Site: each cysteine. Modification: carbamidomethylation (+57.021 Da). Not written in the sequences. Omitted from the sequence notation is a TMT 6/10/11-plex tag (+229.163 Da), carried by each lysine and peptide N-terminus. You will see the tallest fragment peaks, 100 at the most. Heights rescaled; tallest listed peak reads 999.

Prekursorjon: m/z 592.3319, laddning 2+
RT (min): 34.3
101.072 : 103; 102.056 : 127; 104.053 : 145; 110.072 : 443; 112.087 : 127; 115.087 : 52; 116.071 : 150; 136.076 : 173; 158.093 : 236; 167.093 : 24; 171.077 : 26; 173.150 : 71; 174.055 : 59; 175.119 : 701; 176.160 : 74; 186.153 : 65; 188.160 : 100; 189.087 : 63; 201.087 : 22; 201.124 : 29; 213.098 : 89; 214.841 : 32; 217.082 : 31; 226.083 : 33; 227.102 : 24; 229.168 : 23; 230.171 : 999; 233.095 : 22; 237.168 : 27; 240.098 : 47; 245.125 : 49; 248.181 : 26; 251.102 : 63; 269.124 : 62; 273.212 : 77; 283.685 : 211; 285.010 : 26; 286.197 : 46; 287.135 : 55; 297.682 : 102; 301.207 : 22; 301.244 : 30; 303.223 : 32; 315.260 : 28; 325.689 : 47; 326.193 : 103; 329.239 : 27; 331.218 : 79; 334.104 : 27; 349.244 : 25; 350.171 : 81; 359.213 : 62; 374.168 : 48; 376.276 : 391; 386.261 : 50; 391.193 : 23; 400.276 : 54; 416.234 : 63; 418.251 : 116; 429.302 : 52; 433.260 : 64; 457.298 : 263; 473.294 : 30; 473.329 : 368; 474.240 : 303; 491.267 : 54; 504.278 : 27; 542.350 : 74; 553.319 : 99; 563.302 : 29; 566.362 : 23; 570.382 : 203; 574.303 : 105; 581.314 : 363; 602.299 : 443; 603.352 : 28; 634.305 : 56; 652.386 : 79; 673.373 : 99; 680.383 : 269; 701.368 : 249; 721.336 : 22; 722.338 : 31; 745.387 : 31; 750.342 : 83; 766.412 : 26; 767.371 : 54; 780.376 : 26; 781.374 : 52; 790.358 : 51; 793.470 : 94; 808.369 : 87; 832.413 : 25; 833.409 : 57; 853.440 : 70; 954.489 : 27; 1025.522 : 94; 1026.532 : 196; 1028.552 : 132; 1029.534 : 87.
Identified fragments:
imm E 102.056
imm R-17 112.087
imm Y 136.076
y1-17 158.093
y1 175.119
intact tag 230.171
y2-17 287.135
a1 303.223
b1 331.218
internal SYV 350.171
y3-17 374.168
y3 391.193
b2 418.251
y4 504.278
a3 553.319
b3-18 563.302
b3 581.314
y5 603.352
a4 652.386
b4 680.383
y6 766.412
b5 793.470
y7 853.440
Best candidate: TSYVLSER
Assignment confidence: near certain
Matched intensity: 36%
Backbone bonds with an ion: 6 of 7
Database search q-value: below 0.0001
Measured neutral mass: 1182.649 Da
Residues the ladder does not order: S6-E7
Further peaks fit a co-eluting peptide: EDQVMQQNPPK, 3+, precursor 591.32. Ions: y1 376.276, y2 473.329, b2 474.240, y3 570.382, b3 602.299, b4 701.368, b5 832.413

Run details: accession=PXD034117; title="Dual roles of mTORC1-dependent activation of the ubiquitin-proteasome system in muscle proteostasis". The specimen is from Mus musculus. Digestion enzyme: trypsin. The instrument was Q Exactive HF.